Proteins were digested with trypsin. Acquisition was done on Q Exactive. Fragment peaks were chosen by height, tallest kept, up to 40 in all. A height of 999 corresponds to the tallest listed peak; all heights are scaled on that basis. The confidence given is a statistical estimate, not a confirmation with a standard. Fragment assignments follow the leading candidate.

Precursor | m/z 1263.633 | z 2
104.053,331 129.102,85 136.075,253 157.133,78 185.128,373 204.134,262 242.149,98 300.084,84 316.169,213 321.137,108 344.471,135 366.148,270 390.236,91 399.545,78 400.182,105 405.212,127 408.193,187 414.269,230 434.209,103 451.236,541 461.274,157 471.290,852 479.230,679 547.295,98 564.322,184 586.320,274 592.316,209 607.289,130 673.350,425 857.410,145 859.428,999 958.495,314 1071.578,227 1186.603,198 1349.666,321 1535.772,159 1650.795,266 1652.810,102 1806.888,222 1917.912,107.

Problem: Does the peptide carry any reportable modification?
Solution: No modification to report.

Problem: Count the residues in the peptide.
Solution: It has 23 residues.

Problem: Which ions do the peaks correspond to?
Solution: 859.428 y8, 471.290 y5, 479.230 b4, 451.236 a4, 673.350 y7, 185.128 b2, 104.053 Imm-M, 1349.666 y12, 958.495 y9, 586.320 y6, 366.148 internal-AMY, 1650.795 y15, 204.134 y2, 136.075 Imm-Y, 414.269 y4, 1071.578 y10, 1806.888 y17, 316.169 b3, 592.316 b5, 1186.603 y11, 408.193 internal-MYI, 564.322 a5, 1535.772 y14, 405.212 internal-YIQ, 1917.912 y18-NH3, 400.182 internal-QGVD, 242.149 internal-IQ, 129.102 y1-H2O, 157.133 a2

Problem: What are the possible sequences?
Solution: {"LAMYIQGVDSVYDLVWSDGPLGK": 0.99}

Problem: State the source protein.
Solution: Glycine--tRNA ligase alpha subunit (glyQ, P67026, Escherichia coli), residues 170 to 192.

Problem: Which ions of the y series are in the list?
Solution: y2, y4, y5, y6, y7, y8, y9, y10, y11, y12, y14, y15 and y17.